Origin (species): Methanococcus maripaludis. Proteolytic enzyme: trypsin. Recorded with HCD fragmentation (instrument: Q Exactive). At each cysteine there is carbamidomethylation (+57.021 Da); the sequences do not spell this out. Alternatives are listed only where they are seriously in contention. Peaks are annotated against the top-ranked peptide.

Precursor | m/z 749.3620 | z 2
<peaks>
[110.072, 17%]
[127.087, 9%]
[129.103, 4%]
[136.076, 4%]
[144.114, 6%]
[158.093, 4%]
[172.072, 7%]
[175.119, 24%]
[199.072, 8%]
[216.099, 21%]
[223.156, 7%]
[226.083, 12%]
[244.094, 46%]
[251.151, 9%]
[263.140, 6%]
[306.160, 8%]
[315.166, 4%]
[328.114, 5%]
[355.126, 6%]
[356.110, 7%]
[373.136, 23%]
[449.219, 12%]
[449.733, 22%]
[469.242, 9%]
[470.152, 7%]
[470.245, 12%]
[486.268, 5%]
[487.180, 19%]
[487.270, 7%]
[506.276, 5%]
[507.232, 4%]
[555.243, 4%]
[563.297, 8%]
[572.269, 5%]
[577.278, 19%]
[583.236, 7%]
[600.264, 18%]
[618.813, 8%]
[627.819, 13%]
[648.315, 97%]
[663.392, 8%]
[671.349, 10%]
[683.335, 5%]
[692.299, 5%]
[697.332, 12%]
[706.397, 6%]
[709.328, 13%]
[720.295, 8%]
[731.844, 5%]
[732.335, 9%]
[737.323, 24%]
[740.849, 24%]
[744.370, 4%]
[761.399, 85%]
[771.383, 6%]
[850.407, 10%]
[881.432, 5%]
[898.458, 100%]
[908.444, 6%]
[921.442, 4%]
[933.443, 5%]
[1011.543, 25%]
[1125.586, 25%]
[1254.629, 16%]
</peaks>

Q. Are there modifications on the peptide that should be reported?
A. Yes, the peptide has methylation on E10.

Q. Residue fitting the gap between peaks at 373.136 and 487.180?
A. The spacing comes out at 114.044. That corresponds to asparagine (N), residue mass 114.043.

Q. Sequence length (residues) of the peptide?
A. Length: 12 residues.

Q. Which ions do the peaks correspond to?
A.
* 110.072 = H immonium
* 158.093 = y1-NH3+
* 175.119 = y1+
* 216.099 = a2+
* 223.156 = int(LH-CO)
* 226.083 = b2-H2O+
* 244.094 = b2+
* 251.151 = int(LH)
* 306.160 = y2+
* 355.126 = b3-H2O+
* 356.110 = b3-NH3+
* 373.136 = b3+
* 449.219 = y3+
* 449.733 = y7++
* 470.152 = b4-NH3+
* 487.180 = b4+
* 506.276 = y8++
* 563.297 = y9++
* 572.269 = a5+
* 577.278 = y4+
* 583.236 = b5-NH3+
* 600.264 = b5+
* 618.813 = y10-H2O++
* 627.819 = y10++
* 648.315 = y5+
* 683.335 = y11-H2O++
* 709.328 = a6+
* 720.295 = b6-NH3+
* 737.323 = b6+
* 740.849 = precursor-NH3++
* 744.370 = y6-NH3+
* 761.399 = y6+
* 850.407 = b7+
* 881.432 = y7-NH3+
* 898.458 = y7+
* 921.442 = b8+
* 1011.543 = y8+
* 1125.586 = y9+
* 1254.629 = y10+

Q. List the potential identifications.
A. NEENLHIAQE[Methyl]MR
Chance of being right: 90%
Next best: none found

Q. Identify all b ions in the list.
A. b2, b3, b4, b5, b6, b7 and b8.

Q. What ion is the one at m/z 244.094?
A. The peak at m/z 244.094 is b2+: the first 2 residues (NE), charge 1+.

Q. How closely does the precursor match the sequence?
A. The calculated value is m/z 749.3594, and the resulting error is +3.5 ppm.

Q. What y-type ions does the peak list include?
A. y1, y2, y3, y4, y5, y6, y7, y8, y9 and y10.